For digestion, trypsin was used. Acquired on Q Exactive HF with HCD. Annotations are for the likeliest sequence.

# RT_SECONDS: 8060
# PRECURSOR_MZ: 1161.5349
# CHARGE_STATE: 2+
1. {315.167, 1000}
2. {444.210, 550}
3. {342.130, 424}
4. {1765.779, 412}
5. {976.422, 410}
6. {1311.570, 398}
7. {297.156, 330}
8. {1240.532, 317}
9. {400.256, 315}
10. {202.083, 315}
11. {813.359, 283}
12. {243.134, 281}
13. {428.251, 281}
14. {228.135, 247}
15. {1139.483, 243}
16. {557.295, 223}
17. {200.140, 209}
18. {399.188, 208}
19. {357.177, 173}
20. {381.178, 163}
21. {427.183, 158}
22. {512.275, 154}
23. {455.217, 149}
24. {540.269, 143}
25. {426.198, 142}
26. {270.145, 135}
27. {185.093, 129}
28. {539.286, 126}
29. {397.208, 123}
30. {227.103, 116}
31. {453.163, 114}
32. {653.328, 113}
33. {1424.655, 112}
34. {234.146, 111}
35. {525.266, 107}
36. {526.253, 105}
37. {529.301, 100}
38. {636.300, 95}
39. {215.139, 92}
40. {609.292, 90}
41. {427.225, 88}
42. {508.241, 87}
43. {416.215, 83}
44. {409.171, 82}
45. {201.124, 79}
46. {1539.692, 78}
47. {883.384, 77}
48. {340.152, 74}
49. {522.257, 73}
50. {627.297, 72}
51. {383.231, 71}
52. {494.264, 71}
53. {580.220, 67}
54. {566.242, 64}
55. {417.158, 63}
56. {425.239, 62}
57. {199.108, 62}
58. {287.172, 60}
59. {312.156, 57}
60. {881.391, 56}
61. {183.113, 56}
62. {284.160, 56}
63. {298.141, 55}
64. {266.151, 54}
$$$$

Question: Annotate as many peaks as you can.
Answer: 234.146 (y2 +SK) | 397.208 (y3 +Y) | 525.266 (y4 +Q) | 653.328 (y5 +Q) | 813.359 (y6 +C[+57.0215]) | 976.422 (y7 +Y) | 1139.483 (y8 +Y) | 1240.532 (y9 +T) | 1311.570 (y10 +A) | 1424.655 (y11 +I) | 1539.692 (y12 +D) | 1765.779 (y14 +PE) | 883.384 (y14++) | 201.124 (b2 +IS) | 315.167 (b3 +N) | 428.251 (b4 +L) | 557.295 (b5 +E) | 508.241 (y4-NH3) | 636.300 (y5-NH3) | 183.113 (b2-H2O) | 297.156 (b3-H2O) | 298.141 (b3-NH3) | 539.286 (b5-H2O) | 540.269 (b5-NH3) | 881.391 (b8-NH3) | 287.172 (a3) | 400.256 (a4) | 529.301 (a5) | 199.108 (int(EP-CO)) | 200.140 (int(NL-CO)) | 202.083 (int(SN)) | 215.139 (int(LE-CO)) | 227.103 (int(EP)) | 228.135 (int(NL)) | 243.134 (int(LE)) | 342.130 (int(PED)) | 357.177 (int(NLE)) | 417.158 (int(C[+57.0215]QQ)) | 444.210 (int(SNLE)) | 455.217 (int(PEDI)) | 526.253 (int(PEDIA)) | 580.220 (int(YC[+57.0215]QQ)) | 627.297 (int(PEDIAT))

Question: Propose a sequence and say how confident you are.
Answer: ISNLEPEDIATYYC[+57.0215]QQYSK
Confidence: 99%